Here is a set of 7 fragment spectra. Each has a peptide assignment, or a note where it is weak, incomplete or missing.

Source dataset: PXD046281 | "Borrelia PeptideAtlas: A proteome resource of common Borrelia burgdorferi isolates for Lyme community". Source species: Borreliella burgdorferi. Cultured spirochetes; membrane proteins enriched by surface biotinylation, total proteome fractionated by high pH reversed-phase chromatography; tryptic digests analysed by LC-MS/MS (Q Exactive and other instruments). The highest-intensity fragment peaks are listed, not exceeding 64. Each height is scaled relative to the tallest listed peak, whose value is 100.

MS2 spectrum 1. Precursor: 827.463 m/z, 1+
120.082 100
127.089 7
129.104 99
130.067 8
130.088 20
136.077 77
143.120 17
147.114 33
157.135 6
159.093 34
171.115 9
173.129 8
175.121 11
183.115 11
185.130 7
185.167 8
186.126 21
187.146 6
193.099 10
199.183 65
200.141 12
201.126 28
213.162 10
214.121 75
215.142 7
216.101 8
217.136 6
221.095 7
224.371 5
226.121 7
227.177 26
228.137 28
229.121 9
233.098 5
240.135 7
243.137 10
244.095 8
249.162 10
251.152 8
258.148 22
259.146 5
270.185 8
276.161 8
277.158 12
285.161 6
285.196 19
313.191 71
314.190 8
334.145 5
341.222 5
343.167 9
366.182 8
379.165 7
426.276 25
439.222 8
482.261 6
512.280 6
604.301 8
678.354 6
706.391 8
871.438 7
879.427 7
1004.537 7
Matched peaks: no assignments
Assignment: no reliable match

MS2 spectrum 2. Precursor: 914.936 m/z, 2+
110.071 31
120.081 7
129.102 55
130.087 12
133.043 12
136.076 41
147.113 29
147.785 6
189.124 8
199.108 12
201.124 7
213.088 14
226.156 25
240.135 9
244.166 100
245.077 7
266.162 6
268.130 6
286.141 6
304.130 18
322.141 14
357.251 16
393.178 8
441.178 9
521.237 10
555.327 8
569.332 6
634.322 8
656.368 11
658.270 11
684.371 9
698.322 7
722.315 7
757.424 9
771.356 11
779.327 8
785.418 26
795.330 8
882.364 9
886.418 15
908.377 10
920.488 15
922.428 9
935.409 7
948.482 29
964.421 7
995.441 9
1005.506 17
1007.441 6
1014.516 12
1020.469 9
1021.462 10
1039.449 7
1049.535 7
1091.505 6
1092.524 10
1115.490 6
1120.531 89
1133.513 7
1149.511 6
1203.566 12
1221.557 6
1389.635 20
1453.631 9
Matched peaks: no assignments
Assignment: none found

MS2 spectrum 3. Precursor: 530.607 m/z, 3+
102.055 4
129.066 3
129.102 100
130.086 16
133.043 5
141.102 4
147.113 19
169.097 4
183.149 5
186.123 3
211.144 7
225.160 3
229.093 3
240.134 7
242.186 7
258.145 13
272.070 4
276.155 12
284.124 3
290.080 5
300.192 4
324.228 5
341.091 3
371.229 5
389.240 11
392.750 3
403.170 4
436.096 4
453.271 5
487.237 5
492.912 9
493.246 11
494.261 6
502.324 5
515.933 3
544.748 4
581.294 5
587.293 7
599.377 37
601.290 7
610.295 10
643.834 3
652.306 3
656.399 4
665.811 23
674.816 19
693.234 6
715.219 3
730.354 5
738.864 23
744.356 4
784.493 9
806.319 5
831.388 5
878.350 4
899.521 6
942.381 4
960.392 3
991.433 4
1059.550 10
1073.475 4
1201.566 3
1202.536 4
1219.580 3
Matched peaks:
mz,ion
147.113,y(1) +K
276.155,y(2) +E
389.240,y(3) +L
502.324,y(4) +L
738.864,y(12)++
492.912,y(12)+++
1201.566,b(10)
129.102,y(1)-H2O
130.086,y(1)-NH3
258.145,y(2)-H2O
371.229,y(3)-H2O
730.354,y(12)-NH3++
102.055,Imm-E
493.246,y(12)+++ isotope
Assignment: LIFGQFS[Phospho]SQLLEK, probability 0.65 / LIFGQFSS[Phospho]QLLEK, probability 0.35
The site of the modification is ambiguous.

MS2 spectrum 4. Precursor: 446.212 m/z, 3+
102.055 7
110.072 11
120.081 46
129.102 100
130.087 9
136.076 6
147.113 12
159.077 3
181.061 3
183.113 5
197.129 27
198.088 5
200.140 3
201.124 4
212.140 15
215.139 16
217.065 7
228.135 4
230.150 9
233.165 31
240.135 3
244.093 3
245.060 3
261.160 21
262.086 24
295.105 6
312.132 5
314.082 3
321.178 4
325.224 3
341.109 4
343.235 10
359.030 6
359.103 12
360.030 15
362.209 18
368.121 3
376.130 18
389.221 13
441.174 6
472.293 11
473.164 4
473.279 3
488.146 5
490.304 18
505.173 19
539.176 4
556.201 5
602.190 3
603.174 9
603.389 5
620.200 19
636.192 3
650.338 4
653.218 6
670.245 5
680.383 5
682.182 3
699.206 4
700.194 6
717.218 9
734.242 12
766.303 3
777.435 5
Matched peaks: no assignments
Assignment: unidentified

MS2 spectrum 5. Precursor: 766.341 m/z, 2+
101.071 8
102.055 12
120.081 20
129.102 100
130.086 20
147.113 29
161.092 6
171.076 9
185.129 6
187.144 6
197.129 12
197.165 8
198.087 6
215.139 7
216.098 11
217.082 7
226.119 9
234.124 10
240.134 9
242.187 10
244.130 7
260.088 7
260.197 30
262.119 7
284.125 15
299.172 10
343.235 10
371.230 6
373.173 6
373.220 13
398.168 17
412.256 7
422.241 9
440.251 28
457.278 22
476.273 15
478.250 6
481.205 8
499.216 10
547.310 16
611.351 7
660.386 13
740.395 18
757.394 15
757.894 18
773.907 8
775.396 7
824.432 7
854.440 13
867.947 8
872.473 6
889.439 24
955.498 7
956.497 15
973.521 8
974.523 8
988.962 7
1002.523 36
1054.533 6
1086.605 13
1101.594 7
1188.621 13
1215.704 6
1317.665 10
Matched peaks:
mz,ion
147.113,y(1) +K
260.197,y(2) +L
242.187,b(2) +KL
343.235,b(3) +T
129.102,y(1)-H2O
130.086,y(1)-NH3
412.256,b(4)-H3PO4
102.055,Imm-E
120.081,Imm-F
Assignment: KLTS[Phospho]KDFEY[Phospho]LK, probability 0.90 / KLT[Phospho]SKDFEY[Phospho]LK, probability 0.05
The site of the modification is ambiguous.
Molecular formula: C64H104N14O25P2

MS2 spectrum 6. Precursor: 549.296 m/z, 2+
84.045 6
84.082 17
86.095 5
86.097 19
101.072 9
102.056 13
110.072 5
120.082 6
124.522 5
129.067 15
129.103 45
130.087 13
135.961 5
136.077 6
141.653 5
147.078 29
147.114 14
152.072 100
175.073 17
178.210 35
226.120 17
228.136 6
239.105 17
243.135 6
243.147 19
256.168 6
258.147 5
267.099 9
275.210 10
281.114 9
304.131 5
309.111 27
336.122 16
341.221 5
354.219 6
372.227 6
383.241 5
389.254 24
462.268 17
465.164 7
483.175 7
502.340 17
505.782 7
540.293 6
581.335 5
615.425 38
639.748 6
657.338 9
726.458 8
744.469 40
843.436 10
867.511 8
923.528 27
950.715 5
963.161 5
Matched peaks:
mz,ion
147.114,y(1) +K
389.254,y(3) +KN
502.340,y(4) +L
615.425,y(5) +I
483.175,b(3) +[Acetyl]-MKT[Phospho]
129.103,y(1)-H2O
130.087,y(1)-NH3
243.147,y(2)-H2O
372.227,y(3)-NH3
465.164,b(3)-H2O
540.293,parent-H2O++
84.082,Imm-K-NH3
86.097,Imm-L/I
Assignment: [Acetyl]-MKT[Phospho]ILKNK, probability 0.99
Molecular formula: C45H85N12O15PS

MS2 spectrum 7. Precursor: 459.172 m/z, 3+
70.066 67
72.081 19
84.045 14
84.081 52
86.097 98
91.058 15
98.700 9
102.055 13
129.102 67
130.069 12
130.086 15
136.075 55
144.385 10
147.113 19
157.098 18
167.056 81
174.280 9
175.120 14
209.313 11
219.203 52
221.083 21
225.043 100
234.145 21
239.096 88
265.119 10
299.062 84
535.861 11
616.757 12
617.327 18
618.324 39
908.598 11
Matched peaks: no assignments
Assignment: no confident match